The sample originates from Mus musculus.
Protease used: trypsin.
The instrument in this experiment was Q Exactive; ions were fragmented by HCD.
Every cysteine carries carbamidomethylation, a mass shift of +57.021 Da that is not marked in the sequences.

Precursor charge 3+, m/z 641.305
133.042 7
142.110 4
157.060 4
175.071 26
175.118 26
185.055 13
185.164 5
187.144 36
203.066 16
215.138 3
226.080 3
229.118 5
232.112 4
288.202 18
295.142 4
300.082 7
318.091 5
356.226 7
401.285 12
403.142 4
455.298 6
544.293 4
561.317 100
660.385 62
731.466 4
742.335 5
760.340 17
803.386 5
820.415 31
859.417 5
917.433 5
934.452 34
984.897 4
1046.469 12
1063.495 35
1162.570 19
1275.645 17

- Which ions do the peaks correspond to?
  y1 +R (175.118) | y2 +L (288.202) | y3 +L (401.285) | y4 +C (561.317) | y5 +V (660.385) | y6 +C (820.415) | y7 +N (934.452) | y8 +E (1063.495) | y9 +V (1162.570) | y10 +L (1275.645) | b2 +DS (203.066) | b3 +D (318.091) | b6 +SK[GG]L (760.340) | b7 +V (859.417) | y4-NH3 (544.293) | y6-NH3 (803.386) | y7-NH3 (917.433) | y8-NH3 (1046.469) | b2-H2O (185.055) | b3-H2O (300.082) | b6-H2O (742.335) | a2 (175.071) | internal VE (229.118) | internal K[GG]L (356.226) | internal K[GG]LV (455.298) | imm C(cam) (133.042)

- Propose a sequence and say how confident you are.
  DSDSK[GG]LVENCVCLLR [99%]

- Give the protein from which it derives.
  Catenin delta-1 (Ctnnd1, P30999), residues 570 to 584; it is shared, with other genes numbering 2.

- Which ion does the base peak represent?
  The signal at m/z 561.317 corresponds to y4, namely the last 4 residues (CLLR), charge 1+.